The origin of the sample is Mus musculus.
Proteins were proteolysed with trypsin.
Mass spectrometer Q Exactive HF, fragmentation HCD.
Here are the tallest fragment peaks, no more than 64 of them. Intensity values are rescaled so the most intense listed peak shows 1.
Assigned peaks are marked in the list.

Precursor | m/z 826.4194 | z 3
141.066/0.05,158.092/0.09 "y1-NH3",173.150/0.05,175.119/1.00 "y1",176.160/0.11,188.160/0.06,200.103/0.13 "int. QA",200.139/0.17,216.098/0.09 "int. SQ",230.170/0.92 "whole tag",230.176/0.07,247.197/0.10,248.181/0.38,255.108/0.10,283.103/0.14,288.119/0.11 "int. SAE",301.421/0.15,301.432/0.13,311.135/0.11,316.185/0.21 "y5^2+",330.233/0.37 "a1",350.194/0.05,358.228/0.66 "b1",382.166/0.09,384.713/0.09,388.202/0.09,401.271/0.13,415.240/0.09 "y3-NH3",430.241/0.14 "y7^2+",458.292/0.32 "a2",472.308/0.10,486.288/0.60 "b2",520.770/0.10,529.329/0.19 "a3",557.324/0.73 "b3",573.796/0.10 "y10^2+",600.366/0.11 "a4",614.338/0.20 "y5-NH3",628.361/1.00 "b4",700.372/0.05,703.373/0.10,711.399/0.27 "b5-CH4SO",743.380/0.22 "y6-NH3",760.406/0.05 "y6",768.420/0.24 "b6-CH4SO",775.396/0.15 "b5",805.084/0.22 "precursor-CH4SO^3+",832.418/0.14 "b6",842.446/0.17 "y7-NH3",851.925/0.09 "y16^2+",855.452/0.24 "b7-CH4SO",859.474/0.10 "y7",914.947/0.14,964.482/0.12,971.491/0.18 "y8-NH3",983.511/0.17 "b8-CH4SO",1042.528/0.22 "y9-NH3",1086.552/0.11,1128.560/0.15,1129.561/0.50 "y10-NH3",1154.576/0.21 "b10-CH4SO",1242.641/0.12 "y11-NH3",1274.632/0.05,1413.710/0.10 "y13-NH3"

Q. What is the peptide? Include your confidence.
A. [TMT6plex]-QQAAM[Oxidation]GSQGNLSAEVEQATRR
Conf.: 0.99
Other contenders: n/a

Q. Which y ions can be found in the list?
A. y1, y5, y6, y7, y10 and y16.

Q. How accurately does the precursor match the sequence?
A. The error is +2.9 ppm, given a calculated m/z of 826.4170.

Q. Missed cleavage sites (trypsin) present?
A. 1; cleavage was missed after R20.